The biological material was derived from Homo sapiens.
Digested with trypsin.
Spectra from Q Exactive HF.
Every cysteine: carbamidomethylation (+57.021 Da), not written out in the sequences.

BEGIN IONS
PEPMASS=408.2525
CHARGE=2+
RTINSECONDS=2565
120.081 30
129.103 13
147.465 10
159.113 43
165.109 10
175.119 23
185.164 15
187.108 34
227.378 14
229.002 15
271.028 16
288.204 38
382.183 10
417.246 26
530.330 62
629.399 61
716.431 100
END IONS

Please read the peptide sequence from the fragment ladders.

The precursor appears at m/z 408.2525 with charge 2+; its neutral mass is 814.490 Da.

Beginning at water plus a proton (19.018), read the y ions from the C-terminus:
y1 175.119: +156.101 = R
y2 288.204: +113.085 = L/I
y3 417.246: +129.042 = E
y4 530.330: +113.084 = L/I
y5 629.399: +99.069 = V
y6 716.431: +87.032 = S
Between the last y ion and the whole peptide (MH+): 99.07 = V

Record: peptide VSVLELR, matched; mass 814.491 Da, calculated. Caveat: nothing in these steps tells L from I.

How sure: 99%
Assigned peaks: 175.119 is y1, 288.204 is y2, 417.246 is y3, 530.330 is y4, 629.399 is y5, 716.431 is y6, 187.108 is b2, 159.113 is a2